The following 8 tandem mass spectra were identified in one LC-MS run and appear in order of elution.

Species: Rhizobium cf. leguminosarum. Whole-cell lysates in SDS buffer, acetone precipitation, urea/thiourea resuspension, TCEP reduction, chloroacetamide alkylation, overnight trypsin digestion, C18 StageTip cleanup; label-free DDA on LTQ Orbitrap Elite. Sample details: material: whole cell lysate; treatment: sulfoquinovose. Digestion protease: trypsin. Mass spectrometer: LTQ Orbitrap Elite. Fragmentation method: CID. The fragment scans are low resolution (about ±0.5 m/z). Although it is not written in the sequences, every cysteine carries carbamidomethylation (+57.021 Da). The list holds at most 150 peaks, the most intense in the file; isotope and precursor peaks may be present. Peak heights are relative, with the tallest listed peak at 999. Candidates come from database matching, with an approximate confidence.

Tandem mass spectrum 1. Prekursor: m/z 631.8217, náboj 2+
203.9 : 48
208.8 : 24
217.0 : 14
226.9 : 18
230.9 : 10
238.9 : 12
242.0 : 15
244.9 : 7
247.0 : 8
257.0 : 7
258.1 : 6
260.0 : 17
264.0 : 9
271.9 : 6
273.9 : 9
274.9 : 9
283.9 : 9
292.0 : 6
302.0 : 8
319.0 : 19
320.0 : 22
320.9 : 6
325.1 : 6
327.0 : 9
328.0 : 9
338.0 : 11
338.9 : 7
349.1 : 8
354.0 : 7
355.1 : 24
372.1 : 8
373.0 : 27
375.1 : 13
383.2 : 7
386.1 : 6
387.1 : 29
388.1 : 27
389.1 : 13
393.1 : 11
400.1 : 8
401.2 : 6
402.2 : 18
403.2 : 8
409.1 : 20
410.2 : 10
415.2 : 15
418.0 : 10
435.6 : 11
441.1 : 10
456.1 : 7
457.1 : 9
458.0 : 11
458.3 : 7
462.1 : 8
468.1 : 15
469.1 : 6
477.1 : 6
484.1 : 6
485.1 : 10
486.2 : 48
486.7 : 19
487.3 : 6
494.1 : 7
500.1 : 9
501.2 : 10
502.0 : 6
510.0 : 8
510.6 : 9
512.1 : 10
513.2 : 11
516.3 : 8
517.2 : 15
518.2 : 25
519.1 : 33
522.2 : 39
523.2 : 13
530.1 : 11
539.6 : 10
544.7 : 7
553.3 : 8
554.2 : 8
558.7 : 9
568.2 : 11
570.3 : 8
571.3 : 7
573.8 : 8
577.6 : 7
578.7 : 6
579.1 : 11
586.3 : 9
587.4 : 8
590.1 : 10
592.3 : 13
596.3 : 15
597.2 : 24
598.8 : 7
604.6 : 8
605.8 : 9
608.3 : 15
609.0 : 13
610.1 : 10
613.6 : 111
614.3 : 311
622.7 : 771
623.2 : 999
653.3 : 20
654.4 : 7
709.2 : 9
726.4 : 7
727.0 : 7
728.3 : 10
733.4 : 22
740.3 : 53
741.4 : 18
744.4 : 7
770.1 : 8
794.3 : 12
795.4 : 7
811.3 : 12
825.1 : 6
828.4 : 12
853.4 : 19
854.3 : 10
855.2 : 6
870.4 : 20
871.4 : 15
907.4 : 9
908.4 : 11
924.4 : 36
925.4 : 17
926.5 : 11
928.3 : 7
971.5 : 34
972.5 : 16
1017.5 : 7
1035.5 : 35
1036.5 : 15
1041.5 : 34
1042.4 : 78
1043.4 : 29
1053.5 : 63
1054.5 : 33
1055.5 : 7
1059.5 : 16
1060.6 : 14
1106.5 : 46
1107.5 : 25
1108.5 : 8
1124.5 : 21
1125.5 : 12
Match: QYTHTLTVDGK
Estimated probability: 0.99
Alternatives: none found
PTMs: none
Backbone bonds with an ion: 5 of 10
Residues whose order the peaks leave open: Q1-Y2, T5-L6, T7-D9, G10-K11
What each peak is: 203.9 is y2; 519.1 is y5; 733.4 is y7; 870.4 is y8; 971.5 is y9; 486.2 is y9^2; 1041.5 is b9-H2O; 1042.4 is b9-NH3; 614.3 is y6-H2O or b5-NH3; 623.2 is parent-H2O^2; 972.5 is y9 isotope; 1043.4 is b9-NH3 isotope

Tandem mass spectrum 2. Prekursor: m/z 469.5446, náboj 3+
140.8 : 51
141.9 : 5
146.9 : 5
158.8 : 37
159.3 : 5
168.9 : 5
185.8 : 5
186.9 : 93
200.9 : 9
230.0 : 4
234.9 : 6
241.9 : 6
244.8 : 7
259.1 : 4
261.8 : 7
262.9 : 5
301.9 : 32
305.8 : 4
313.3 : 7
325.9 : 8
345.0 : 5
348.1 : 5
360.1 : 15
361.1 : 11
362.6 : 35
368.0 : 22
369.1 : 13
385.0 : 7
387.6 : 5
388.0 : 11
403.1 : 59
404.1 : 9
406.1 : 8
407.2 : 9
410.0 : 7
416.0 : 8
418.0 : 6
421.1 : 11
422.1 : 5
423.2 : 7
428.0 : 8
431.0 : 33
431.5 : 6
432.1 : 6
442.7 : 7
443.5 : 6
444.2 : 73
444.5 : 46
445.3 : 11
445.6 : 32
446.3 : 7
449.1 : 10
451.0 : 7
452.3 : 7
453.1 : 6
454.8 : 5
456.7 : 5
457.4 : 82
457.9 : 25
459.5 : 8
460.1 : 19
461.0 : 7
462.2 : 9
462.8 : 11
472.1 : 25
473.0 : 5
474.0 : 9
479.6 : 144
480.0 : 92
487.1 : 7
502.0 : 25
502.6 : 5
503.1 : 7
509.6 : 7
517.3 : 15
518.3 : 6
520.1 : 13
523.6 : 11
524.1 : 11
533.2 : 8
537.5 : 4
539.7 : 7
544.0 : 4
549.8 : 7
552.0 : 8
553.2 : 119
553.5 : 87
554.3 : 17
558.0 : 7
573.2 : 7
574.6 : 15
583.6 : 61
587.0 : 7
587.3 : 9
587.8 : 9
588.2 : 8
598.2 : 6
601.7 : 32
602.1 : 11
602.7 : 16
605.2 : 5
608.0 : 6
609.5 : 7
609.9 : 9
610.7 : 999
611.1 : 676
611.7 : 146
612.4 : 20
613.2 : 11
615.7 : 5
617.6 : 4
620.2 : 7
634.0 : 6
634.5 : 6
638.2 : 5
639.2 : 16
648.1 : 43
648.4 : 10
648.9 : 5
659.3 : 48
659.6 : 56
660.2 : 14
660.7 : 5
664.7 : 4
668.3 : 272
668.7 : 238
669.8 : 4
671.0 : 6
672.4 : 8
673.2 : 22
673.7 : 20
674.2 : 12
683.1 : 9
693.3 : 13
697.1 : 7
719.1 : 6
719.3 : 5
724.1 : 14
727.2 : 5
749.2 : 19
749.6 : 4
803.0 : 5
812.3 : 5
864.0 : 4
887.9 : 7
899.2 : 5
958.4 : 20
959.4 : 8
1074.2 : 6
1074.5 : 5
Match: ADDFAYHDPIDK
Estimated probability: 0.99
Alternatives: none found
PTMs: none
Backbone bonds with an ion: 7 of 11
Residues whose order the peaks leave open: H7-D8, P9-K12
What each peak is: 472.1 is y4; 362.6 is y6^2; 444.2 is y7^2; 479.6 is y8^2; 553.2 is y9^2; 610.7 is y10^2; 668.3 is y11^2; 186.9 is b2; 301.9 is b3; 659.3 is y11-H2O^2; 431.0 is b4-H2O; 473.0 is y4 isotope

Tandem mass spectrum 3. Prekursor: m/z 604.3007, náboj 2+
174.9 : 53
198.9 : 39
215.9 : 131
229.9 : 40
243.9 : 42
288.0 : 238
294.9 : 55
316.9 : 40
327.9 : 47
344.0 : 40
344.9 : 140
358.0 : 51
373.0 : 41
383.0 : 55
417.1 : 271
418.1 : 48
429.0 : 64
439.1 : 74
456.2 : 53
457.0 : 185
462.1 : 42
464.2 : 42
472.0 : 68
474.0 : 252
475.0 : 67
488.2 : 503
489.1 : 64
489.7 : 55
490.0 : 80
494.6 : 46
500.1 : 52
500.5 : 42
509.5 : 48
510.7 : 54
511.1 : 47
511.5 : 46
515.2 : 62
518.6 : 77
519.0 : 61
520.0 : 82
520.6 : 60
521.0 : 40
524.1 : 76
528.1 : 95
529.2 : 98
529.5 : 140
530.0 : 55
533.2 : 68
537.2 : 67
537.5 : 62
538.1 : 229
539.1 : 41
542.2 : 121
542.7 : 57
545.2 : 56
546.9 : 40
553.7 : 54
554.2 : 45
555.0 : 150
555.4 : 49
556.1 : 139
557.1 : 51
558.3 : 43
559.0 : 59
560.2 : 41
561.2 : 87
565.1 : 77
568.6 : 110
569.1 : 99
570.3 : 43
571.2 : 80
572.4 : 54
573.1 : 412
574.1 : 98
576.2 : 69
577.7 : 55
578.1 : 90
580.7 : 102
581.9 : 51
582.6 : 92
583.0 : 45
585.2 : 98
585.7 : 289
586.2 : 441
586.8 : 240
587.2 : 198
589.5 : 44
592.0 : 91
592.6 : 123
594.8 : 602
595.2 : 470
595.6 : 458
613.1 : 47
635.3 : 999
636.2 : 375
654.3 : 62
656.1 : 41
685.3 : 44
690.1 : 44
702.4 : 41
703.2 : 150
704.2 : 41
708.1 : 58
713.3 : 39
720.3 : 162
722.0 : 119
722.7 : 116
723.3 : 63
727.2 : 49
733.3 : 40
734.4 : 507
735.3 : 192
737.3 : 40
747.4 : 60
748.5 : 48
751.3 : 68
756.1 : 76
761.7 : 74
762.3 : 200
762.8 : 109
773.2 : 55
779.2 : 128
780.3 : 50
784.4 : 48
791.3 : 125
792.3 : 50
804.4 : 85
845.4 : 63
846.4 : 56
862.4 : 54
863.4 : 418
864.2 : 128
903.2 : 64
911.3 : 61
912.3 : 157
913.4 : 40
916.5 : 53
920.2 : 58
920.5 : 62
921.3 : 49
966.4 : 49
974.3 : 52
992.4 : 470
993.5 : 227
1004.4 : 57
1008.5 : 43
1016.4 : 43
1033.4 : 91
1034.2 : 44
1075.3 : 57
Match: TNEEVFAEIR
Estimated probability: 0.99
Alternatives: none found
PTMs: none
Backbone bonds with an ion: 8 of 9
Residues whose order the peaks leave open: T1-N2
What each peak is: 288.0 is y2; 417.1 is y3; 488.2 is y4; 635.3 is y5; 734.4 is y6; 863.4 is y7; 992.4 is y8; 215.9 is b2; 344.9 is b3; 474.0 is b4; 573.1 is b5; 720.3 is b6; 791.3 is b7; 920.2 is b8; 1033.4 is b9; 845.4 is y7-H2O; 198.9 is b2-NH3; 327.9 is b3-NH3; 457.0 is b4-NH3; 703.2 is b6-NH3; 773.2 is b7-H2O; 595.2 is parent-H2O^2; 418.1 is y3 isotope; 475.0 is b4 isotope; 489.1 is y4 isotope; 574.1 is b5 isotope; 636.2 is y5 isotope; 704.2 is b6-NH3 isotope; 735.3 is y6 isotope; 792.3 is b7 isotope; 864.2 is y7 isotope; 993.5 is y8 isotope; 1034.2 is b9 isotope

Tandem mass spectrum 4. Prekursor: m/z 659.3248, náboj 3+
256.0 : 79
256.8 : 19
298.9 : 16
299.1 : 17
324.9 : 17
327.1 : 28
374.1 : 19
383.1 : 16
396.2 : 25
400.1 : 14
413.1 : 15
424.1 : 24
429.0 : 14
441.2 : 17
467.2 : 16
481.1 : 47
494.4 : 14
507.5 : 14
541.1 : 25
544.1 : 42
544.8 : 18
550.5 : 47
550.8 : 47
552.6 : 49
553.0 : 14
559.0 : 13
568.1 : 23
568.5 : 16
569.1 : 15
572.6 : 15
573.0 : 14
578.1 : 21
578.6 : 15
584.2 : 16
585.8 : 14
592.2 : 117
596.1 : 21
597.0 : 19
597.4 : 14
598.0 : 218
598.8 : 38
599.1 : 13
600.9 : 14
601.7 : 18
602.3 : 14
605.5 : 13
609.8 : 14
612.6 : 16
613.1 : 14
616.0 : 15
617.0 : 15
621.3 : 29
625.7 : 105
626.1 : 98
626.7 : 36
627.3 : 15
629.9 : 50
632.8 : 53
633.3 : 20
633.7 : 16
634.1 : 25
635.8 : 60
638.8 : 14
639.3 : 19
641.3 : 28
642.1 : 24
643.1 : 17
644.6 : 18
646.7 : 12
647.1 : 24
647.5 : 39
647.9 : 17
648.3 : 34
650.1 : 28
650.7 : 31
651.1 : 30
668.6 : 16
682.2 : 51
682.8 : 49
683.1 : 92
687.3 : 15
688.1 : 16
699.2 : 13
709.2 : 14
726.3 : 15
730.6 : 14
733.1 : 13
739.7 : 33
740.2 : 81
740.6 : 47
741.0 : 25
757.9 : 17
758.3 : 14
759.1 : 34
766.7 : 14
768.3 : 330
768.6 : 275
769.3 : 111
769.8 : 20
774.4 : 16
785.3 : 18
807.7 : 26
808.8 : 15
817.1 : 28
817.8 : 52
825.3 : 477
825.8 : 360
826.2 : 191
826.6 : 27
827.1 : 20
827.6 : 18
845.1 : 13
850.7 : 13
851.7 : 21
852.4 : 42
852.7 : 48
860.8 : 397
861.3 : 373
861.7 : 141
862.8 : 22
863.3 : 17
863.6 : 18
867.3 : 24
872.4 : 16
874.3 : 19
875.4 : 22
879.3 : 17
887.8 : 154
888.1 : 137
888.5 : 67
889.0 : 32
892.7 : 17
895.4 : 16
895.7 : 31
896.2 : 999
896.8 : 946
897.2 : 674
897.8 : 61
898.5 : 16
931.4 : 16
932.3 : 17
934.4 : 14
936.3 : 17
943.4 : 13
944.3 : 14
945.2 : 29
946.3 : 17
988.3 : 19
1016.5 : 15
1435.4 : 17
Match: ALAANGDIYVNDAFSAAHR
Estimated probability: 0.99
Alternatives: none found
PTMs: none
Backbone bonds with an ion: 6 of 18
Residues whose order the peaks leave open: A1-L2, D7-I8, Y9-R19
What each peak is: 625.7 is y11^2; 740.2 is y13^2; 768.3 is y14^2; 825.3 is y15^2; 860.8 is y16^2; 896.2 is y17^2; 598.0 is y17^3; 327.1 is b4; 887.8 is y17-H2O^2 or y17-NH3^2

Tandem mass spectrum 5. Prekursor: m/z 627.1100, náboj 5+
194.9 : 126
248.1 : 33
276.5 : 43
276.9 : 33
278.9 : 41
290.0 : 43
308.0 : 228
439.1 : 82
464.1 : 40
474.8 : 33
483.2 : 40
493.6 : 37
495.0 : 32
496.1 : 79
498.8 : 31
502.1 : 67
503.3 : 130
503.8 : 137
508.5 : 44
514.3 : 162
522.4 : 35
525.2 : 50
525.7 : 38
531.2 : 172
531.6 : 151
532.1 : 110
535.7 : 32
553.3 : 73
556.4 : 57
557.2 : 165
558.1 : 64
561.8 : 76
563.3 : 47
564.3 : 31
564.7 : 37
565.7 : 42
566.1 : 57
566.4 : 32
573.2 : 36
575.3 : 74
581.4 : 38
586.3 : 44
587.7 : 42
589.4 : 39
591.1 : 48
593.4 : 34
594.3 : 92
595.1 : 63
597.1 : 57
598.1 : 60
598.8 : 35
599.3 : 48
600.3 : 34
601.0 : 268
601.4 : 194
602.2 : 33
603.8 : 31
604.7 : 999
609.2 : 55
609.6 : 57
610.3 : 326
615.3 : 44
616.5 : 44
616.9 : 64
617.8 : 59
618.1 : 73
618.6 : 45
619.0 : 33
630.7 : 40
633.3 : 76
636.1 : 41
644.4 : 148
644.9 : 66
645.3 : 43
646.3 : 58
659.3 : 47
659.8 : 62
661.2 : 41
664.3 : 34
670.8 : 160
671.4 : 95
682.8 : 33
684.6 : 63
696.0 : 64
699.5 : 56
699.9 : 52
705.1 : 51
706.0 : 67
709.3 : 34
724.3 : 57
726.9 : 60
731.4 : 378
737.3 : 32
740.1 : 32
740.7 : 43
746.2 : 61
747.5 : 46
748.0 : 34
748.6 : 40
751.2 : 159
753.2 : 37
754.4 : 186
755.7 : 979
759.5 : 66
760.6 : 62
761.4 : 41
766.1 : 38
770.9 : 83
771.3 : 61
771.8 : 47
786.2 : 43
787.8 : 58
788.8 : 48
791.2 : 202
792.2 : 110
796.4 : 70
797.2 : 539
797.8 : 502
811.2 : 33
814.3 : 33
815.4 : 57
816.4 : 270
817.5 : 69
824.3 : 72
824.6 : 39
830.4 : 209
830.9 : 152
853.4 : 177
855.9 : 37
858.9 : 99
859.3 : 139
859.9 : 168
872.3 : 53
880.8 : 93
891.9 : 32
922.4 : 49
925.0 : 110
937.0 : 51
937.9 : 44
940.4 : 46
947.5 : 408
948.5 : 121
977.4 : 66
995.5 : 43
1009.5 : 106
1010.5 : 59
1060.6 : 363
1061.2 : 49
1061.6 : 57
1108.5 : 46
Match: IPADCSVEFHPHGGSPAIHLSYDSPVLTK
Estimated probability: 0.99
Alternatives: none found
PTMs: only the fixed ones
Backbone bonds with an ion: 8 of 28
Residues whose order the peaks leave open: I1-V7, F9-S15, P16-A17, I18-H19, S21-Y22, S24-K29
What each peak is: 644.4 is y6; 759.5 is y7; 1009.5 is y9; 770.9 is y14^2; 754.4 is y21^3; 797.2 is y22^3; 872.3 is b8; 531.6 is b15^3; 880.8 is b17^2; 670.8 is b19^3; 557.2 is b5 or y5; 830.4 is y23^3 or b23^3; 859.3 is y24^3 or b24^3; 1010.5 is y9 isotope

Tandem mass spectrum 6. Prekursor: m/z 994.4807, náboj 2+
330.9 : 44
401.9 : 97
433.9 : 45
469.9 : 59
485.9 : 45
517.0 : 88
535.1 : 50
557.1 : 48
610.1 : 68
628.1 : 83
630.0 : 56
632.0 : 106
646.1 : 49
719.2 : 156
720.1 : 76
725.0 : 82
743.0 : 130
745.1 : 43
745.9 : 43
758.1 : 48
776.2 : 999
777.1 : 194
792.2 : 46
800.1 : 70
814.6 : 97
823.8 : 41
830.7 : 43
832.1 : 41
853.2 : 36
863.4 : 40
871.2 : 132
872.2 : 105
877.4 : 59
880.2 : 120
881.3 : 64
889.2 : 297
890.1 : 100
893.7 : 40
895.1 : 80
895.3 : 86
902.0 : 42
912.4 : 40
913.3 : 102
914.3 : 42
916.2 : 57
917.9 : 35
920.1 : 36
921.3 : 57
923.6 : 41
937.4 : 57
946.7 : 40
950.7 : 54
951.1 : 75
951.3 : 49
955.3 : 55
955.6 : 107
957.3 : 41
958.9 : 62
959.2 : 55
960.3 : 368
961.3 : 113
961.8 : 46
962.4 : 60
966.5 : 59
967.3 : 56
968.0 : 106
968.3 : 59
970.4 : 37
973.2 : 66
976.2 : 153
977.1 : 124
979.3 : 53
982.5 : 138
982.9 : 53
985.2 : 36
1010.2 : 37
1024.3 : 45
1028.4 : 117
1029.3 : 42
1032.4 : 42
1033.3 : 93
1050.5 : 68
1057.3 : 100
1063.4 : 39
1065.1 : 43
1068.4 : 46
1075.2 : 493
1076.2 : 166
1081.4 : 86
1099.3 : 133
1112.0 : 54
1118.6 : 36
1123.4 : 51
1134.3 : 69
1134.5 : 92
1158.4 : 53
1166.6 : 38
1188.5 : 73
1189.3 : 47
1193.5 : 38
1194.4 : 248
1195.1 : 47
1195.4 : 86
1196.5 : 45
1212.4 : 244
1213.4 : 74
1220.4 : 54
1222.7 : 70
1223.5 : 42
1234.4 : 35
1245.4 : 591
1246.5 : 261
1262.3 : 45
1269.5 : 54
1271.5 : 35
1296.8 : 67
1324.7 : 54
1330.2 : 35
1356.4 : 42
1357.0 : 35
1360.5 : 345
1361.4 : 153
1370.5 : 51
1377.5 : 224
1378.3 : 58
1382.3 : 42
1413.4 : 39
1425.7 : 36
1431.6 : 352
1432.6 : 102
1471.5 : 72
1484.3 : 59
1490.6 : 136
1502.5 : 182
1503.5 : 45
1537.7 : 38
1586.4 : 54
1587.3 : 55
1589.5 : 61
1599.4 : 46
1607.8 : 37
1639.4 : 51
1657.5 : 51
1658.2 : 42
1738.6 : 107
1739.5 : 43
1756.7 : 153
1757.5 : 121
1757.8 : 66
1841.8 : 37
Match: LLDGSAADGLDALGSDDAVGR
Estimated probability: 0.99
Alternatives: none found
PTMs: none
Backbone bonds with an ion: 16 of 20
Residues whose order the peaks leave open: L1-G4, G20-R21
What each peak is: 401.9 is y4; 517.0 is y5; 632.0 is y6; 719.2 is y7; 776.2 is y8; 889.2 is y9; 960.3 is y10; 1075.2 is y11; 1188.5 is y12; 1245.4 is y13; 1360.5 is y14; 1431.6 is y15; 1502.5 is y16; 1589.5 is y17; 557.1 is b6; 628.1 is b7; 743.0 is b8; 913.3 is b10; 1028.4 is b11; 1099.3 is b12; 1212.4 is b13; 1269.5 is b14; 1356.4 is b15; 1471.5 is b16; 1657.5 is b18; 1756.7 is b19; 871.2 is y9-H2O; 1057.3 is y11-H2O; 1413.4 is y15-H2O; 610.1 is b7-H2O; 895.3 is b10-H2O; 1010.2 is b11-H2O; 1081.4 is b12-H2O; 1194.4 is b13-H2O; 1738.6 is b19-H2O; 720.1 is y7 isotope; 777.1 is y8 isotope; 890.1 is y9 isotope; 914.3 is b10 isotope; 961.3 is y10 isotope; 1029.3 is b11 isotope; 1076.2 is y11 isotope; 1189.3 is y12 isotope; 1213.4 is b13 isotope; 1246.5 is y13 isotope; 1361.4 is y14 isotope; 1432.6 is y15 isotope; 1503.5 is y16 isotope; 1739.5 is b19-H2O isotope; 1757.5 is b19 isotope

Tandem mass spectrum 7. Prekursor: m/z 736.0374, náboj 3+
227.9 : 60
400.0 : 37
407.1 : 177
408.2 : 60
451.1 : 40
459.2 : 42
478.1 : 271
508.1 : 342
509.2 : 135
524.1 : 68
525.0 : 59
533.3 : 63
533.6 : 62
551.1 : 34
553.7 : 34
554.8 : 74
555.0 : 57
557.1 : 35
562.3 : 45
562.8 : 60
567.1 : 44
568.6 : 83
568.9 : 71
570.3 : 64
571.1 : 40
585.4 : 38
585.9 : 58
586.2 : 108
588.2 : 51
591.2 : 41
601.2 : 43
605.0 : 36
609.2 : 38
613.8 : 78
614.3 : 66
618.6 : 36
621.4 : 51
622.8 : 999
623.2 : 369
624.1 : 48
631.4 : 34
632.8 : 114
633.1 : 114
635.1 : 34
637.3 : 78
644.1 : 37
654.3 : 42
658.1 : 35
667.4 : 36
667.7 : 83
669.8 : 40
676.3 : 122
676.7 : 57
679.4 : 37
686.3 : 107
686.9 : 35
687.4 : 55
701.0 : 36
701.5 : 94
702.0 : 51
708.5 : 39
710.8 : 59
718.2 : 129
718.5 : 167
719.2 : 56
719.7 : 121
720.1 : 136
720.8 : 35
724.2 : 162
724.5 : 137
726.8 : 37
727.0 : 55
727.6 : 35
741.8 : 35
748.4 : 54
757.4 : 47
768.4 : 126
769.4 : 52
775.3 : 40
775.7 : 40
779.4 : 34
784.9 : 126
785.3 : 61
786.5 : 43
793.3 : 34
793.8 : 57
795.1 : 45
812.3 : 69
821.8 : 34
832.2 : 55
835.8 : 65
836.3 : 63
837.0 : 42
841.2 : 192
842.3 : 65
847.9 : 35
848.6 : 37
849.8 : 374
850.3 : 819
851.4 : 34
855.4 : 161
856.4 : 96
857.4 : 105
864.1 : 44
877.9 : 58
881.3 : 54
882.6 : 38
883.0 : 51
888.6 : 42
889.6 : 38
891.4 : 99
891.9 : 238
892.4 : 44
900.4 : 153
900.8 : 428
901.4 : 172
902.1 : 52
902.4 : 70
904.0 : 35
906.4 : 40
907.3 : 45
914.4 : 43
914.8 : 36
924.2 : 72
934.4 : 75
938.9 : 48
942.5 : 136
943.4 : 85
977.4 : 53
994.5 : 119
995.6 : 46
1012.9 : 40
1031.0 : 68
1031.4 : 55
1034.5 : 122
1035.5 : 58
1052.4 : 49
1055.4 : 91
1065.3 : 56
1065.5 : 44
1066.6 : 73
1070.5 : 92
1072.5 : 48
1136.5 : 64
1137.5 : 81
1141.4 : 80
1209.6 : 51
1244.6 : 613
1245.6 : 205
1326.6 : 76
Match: TPIAHEVWMAQSSFLTPYK
Estimated probability: 0.99
Alternatives: none found
PTMs: none
Backbone bonds with an ion: 9 of 18
Residues whose order the peaks leave open: T1-V7, F14-L15, P17-K19
What each peak is: 407.1 is y3; 508.1 is y4; 768.4 is y6; 855.4 is y7; 942.5 is y8; 1070.5 is y9; 1141.4 is y10; 748.4 is b7; 934.4 is b8; 1065.5 is b9; 1136.5 is b10; 568.6 is b10^2; 632.8 is b11^2; 676.3 is b12^2; 850.3 is b15^2; 900.8 is b16^2; 891.4 is b16-H2O^2; 408.2 is y3 isotope; 509.2 is y4 isotope; 769.4 is y6 isotope; 856.4 is y7 isotope; 943.4 is y8 isotope

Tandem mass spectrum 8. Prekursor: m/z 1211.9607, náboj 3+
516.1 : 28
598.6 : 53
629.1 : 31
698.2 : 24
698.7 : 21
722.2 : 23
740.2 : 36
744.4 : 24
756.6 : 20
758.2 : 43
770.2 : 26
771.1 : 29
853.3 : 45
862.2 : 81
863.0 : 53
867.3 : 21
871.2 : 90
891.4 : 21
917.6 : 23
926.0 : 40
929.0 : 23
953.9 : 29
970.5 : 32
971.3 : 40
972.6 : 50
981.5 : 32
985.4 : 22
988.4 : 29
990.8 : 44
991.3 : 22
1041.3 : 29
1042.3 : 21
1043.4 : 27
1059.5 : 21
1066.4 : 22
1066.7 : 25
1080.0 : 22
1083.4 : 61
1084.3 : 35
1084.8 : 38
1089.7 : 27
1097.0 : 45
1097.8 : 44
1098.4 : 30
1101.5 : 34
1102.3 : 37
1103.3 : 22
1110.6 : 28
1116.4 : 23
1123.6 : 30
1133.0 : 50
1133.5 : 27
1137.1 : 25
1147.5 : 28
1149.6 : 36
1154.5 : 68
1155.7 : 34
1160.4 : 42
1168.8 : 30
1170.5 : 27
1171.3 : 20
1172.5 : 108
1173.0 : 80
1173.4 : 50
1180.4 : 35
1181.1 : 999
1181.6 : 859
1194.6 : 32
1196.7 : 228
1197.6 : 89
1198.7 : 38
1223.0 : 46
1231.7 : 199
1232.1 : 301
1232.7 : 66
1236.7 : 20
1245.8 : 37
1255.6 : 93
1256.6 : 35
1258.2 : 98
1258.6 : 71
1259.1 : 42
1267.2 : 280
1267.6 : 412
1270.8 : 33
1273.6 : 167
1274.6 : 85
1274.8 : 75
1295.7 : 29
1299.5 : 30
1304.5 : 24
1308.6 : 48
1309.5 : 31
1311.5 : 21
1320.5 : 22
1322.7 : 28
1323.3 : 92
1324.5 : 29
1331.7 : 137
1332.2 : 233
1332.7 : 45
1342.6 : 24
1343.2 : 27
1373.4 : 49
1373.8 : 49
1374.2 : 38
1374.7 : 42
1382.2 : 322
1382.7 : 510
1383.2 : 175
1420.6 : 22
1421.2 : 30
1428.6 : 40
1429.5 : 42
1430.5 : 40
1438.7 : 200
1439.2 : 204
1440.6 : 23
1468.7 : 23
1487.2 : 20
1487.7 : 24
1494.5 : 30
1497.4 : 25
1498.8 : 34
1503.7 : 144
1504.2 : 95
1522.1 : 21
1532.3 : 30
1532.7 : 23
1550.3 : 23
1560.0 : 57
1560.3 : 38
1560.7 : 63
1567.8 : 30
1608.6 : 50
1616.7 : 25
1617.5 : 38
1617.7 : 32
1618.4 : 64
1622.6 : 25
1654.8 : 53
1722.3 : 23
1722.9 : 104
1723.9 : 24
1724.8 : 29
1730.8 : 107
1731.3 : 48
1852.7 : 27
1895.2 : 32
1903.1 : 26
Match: ATDLDLEITEATPANVEQPGATTVPAHLLYDIVR
Estimated probability: 0.99
Alternatives: none found
PTMs: none
Backbone bonds with an ion: 16 of 33
Residues whose order the peaks leave open: A1-T2, D3-L6, P13-A14, N15-V16, P19-T23, P25-H27, L28-V33
What each peak is: 891.4 is y7; 1196.7 is y10; 1295.7 is y11; 1722.9 is y16; 862.2 is y16^2; 926.0 is y17^2; 1097.0 is y20^2; 1181.1 is y22^2; 1232.1 is y23^2; 1267.6 is y24^2; 1331.7 is y25^2; 1382.7 is y26^2; 1439.2 is y27^2; 1503.7 is y28^2; 1731.3 is y32^2; 972.6 is b9; 1101.5 is b10; 1172.5 is b11; 1273.6 is b12; 1654.8 is b16; 1730.8 is b33^2; 1258.2 is y24-H2O^2; 1255.6 is b12-H2O; 1197.6 is y10 isotope; 1256.6 is b12-H2O isotope; 1274.6 is b12 isotope; 1723.9 is y16 isotope